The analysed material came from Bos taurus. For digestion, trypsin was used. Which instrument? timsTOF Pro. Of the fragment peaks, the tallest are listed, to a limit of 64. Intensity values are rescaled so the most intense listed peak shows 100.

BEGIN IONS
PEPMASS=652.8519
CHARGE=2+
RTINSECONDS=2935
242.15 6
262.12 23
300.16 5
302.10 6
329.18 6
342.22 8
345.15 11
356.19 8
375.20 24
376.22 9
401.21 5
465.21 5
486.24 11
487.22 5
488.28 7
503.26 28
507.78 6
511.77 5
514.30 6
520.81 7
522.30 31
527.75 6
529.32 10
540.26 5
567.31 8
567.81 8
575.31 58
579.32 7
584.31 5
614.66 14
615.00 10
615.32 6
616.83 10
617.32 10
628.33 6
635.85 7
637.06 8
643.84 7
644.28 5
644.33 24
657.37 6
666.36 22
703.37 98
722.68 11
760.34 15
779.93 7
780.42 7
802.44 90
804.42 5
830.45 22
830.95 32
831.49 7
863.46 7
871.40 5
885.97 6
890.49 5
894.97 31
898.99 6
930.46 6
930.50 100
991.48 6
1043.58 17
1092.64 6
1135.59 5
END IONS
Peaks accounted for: {"internal-LQ": 242.15, "b2": 262.12, "internal-QSL": 329.18, "b3": 375.20, "internal-SLAT[+27.9949]": 401.21, "b4-NH3": 486.24, "y4": 488.28, "b4": 503.26, "y9^2": 522.30, "y5": 575.31, "y10^2": 579.32, "precursor-H2O^2": 643.84, "precursor-NH3^2": 644.33, "y6": 703.37, "y7": 802.44, "b8": 930.50, "y9": 1043.58}
Top hit: FNLQVQSLAT[+27.9949]R
How sure: 0.45
Competing matches: FNLQVQS[+27.9949]LATR (0.40)
The doubt is over which residue is modified.
Source protein: PRG3 protein (PRG3, A4IFV9) | Residues: 137-147 | Observed mass: 1303.689 Da